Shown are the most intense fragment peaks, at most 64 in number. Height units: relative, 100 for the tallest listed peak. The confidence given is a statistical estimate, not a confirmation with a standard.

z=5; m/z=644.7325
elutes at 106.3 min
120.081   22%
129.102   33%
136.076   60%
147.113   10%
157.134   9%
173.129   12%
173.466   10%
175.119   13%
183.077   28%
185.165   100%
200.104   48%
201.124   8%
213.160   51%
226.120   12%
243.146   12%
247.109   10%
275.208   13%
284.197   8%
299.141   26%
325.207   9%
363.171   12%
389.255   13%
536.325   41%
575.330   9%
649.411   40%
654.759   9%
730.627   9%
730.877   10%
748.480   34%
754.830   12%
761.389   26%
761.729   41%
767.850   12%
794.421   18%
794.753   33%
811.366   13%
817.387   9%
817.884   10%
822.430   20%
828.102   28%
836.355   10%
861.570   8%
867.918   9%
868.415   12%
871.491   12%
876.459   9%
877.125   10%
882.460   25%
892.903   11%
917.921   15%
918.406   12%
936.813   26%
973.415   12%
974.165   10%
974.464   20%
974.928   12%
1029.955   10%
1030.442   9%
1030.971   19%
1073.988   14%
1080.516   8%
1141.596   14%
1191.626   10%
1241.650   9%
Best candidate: unidentified
Measured neutral mass: 3218.626 Da

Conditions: This one is from Homo sapiens. Doxycycline-induced BirA-Rho GTPase, 50 uM biotin 16 h, RIPA lysis, streptavidin pulldown, gel stacking band, trypsin digestion, nanoLC 3 h gradient, Orbitrap Fusion HCD, Mascot search. Recorded for this sample: material: immortalized podocytes, streptavidin pulldown; treatment: BioID bait Cdc42; genotype: wild type. The digesting enzyme was trypsin. Acquisition was done on Orbitrap Fusion.